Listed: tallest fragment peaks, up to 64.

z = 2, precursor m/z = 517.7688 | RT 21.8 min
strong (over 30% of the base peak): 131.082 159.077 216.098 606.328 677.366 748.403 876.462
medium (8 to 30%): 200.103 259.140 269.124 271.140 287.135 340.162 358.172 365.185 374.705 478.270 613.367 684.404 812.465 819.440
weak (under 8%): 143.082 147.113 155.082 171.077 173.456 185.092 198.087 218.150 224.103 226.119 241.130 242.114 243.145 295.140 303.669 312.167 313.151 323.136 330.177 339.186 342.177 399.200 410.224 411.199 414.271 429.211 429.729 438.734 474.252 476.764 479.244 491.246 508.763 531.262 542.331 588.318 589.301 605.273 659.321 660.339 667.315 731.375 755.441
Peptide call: SAGAAAQLM[Oxidation]AK (confidence 0.99)
Modifications: oxidation on M9
Elemental formula: C42H75N13O15S
Theoretical neutral mass: 1033.5226 Da
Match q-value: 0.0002
From protein: Large ribosomal subunit protein uL2 (rplB, Q3ZZM1)
Taxon: Dehalococcoides mccartyi
Precursor neutral mass: 1033.523 Da
Identified fragments: {"y1": 147.113, "y2": 218.150, "y3": 365.185, "y4": 478.270, "y5": 606.328, "y5++": 303.669, "y6": 677.366, "y6++": 339.186, "y7": 748.403, "y7++": 374.705, "y8": 819.440, "y8++": 410.224, "y9": 876.462, "y9++": 438.734, "y10++": 474.252, "b2": 159.077, "b3": 216.098, "b4": 287.135, "b5": 358.172, "b6": 429.211, "y4-CH4SO": 414.271, "y5-CH4SO": 542.331, "y5-NH3": 589.301, "y6-CH4SO": 613.367, "y6-NH3": 660.339, "y7-CH4SO": 684.404, "y7-NH3": 731.375, "y8-CH4SO": 755.441, "y9-CH4SO": 812.465, "b3-H2O": 198.087, "b4-H2O": 269.124, "b5-H2O": 340.162, "b6-H2O": 411.199, "a2": 131.082, "a4": 259.140, "a5": 330.177, "parent-H2O++": 508.763, "int(AA)": 143.082, "int(AQ)": 200.103, "int(AAQ)": 271.140, "int(AAAQ)": 342.177}

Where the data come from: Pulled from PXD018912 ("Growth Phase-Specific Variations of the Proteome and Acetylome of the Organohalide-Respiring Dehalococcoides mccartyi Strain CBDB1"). The biological source of the sample is Dehalococcoides mccartyi CBDB1. Urea lysis with freeze/thaw and sonication, DTT/IAA, trypsin digestion, C18 desalting; acetyl-lysine peptides enriched with PTMScan antibody beads; nanoLC C18 100 min gradient, Orbitrap Fusion or Q Exactive HF, HCD data-dependent acquisition. Sample conditions: strain: CBDB1; material: cells; medium: carbonate-buffered synthetic medium with acetate, hydrogen and 1,2,3-trichlorobenzene. Proteins were digested with trypsin.